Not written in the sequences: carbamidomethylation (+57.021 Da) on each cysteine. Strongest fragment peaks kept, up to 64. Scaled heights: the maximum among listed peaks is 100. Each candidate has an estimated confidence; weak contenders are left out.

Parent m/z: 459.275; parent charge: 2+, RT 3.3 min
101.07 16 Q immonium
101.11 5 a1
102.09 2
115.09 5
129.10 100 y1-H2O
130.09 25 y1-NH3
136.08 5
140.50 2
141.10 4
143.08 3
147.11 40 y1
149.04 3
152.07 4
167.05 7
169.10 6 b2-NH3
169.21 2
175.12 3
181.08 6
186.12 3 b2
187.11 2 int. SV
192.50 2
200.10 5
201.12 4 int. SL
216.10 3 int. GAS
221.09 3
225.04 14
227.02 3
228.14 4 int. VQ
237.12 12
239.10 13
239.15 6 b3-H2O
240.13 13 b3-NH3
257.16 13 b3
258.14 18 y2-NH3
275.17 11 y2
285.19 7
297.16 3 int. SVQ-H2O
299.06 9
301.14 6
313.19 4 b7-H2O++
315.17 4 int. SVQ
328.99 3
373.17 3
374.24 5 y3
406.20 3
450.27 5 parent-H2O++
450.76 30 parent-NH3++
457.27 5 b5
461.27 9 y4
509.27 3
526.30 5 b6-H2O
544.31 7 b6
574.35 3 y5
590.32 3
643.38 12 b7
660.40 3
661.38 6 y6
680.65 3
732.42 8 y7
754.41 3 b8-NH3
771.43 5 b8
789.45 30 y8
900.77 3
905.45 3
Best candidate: KGASLSVQK (99%)
Chemical formula: C39H72N12O13
Intensity explained: 74%
Cleavages seen: 8 of 8
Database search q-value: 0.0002
From protein: Apolipoprotein B-100 (apoba, A0A1S3SQ44)
Organism: Salmo salar
Observed mass: 916.535 Da
Order taken from the database: none

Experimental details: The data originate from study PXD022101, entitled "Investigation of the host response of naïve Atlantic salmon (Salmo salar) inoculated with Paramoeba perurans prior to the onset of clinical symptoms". Biological source: Salmo salar. Naive Atlantic salmon were challenged with the amoeba Paramoeba perurans, the cause of amoebic gill disease, and gill and serum were sampled from unchallenged controls and at 2, 3, 4, 7, 9, 11 and 14 days post-inoculation (four fish per timepoint). Label-free proteomics compared each timepoint with naive controls to characterise the early host immune response. This deposit holds serum runs only. Sample details: material: blood serum. Proteins were cut into peptides with trypsin. Measured on Q Exactive (HCD).